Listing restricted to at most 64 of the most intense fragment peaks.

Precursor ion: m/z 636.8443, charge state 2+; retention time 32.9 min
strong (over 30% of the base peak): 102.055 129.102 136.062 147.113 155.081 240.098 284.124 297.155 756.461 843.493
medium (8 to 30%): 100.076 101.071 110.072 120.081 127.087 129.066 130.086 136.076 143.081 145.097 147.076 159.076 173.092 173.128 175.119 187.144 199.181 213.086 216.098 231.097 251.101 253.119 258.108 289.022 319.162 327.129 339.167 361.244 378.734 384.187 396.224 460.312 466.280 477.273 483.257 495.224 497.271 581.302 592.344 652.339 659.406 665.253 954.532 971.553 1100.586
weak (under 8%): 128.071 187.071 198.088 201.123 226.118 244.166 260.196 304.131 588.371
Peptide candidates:
1) ATEQSPAQVTIK, probability 0.99
PTMs: none | Calculated mass: 1271.6721 Da | Mass error: +1.5 ppm | Explained intensity: 63% | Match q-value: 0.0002 | Organism: Drosophila melanogaster | Neutral mass: 1271.674 Da
Peak annotations: {"y_1+": 147.113, "y_2+": 260.196, "y_3+": 361.244, "y_4+": 460.312, "y_5+": 588.371, "y_6+": 659.406, "y_7+": 756.461, "y_7++": 378.734, "y_8+": 843.493, "y_9+": 971.553, "y_10+": 1100.586, "b_2+": 173.092, "y_1-H2O+": 129.102, "y_1-NH3+": 130.086, "y_9-NH3+": 954.532, "y_9-H2O++": 477.273, "b_2-H2O+": 155.081, "b_3-H2O+": 284.124, "a_2+": 145.097, "internal VT-CO": 173.128, "internal QS-H2O": 198.088, "internal VT": 201.123, "internal TE-H2O": 213.086, "internal QS": 216.098, "internal TE": 231.097, "internal EQ-H2O": 240.098, "internal EQ": 258.108, "internal PAQ": 297.155, "internal QSPA": 384.187, "internal PAQV": 396.224, "internal PAQVT": 497.271, "immonium Q": 101.071, "immonium E": 102.055}

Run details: The sample comes from Drosophila melanogaster. Proteolysis was carried out with trypsin. The instrument in this experiment was Q Exactive; ions were fragmented by HCD.